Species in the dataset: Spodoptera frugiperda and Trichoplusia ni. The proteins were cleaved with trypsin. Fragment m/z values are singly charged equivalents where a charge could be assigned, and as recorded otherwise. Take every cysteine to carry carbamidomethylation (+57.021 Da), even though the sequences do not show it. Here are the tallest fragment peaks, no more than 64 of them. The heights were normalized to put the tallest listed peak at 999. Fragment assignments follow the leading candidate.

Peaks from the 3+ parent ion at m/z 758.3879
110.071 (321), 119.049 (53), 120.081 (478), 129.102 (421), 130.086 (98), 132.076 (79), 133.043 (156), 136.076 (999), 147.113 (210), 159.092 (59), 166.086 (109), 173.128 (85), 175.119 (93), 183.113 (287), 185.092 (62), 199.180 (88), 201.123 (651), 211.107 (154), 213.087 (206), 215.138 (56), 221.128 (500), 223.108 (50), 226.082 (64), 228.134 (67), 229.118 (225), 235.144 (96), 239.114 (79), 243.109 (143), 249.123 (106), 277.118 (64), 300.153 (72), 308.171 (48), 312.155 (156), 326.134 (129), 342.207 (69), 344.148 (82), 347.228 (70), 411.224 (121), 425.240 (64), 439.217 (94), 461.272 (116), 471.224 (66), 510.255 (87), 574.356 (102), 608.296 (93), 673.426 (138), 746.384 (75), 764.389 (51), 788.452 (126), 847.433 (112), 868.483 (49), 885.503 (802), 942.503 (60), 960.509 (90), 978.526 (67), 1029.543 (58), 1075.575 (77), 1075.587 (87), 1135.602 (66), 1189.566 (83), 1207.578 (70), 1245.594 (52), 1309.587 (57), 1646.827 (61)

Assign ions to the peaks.
y1 +K 147.113 | y3 +SI 347.228 | y4 +N 461.272 | y5 +L 574.356 | y6 +V 673.426 | y7 +D 788.452 | y8 +P 885.503 | y10 +SY 1135.602 | y14 1646.827 | b2 +EV 229.118 | b3 +D 344.148 | b7 764.389 | b9 +TL 978.526 | y1-H2O 129.102 | y1-NH3 130.086 | y8-NH3 868.483 | b2-H2O 211.107 | b3-H2O 326.134 | b4-H2O 439.217 | b5-H2O 510.255 | b7-H2O 746.384 | b8-H2O 847.433 | b9-H2O 960.509 | b11-H2O 1207.578 | a2 201.123 | PD-CO internal 185.092 | PD internal 213.087 | TL internal 215.138 | LN internal 228.134 | HT internal 239.114 | DIA internal 300.153 | AVH internal 308.171 | PDV internal 312.155 | PDVL internal 425.240 | imm H 110.071 | imm C(cam) 133.043 | imm Y 136.076

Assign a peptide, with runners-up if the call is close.
EVDIAVHTLCSYPDVLNSIK
Posterior probability: 99%
Runners-up: none close

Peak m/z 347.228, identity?
For m/z 347.228, the assignment is y3: the last 3 residues (SIK), charge 1+.

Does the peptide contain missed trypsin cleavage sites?
None present.